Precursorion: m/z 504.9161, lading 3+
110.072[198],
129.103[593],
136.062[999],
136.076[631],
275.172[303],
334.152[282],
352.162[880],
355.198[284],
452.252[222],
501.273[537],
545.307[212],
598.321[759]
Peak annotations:
* 275.172 = y2
* 501.273 = y4
* 598.321 = y5
* 352.162 = b3
* 334.152 = b3-H2O
* 355.198 = int PEK
* 452.252 = int PPEK
* 110.072 = imm. H
* 136.076 = imm. Y
Proposed peptide: DVHIEGYTPPEKQ - 90%
Modifications: none | Elemental formula: C67H101N17O23 | Matched intensity: 69% | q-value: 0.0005 | Neutral mass: 1511.726 Da

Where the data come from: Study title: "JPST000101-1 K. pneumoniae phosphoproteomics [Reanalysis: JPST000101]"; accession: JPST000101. Source species: Klebsiella pneumoniae. Sample details: extract: phosphopeptide enrichment. Proteolysis: trypsin. The instrument used was TripleTOF 5600.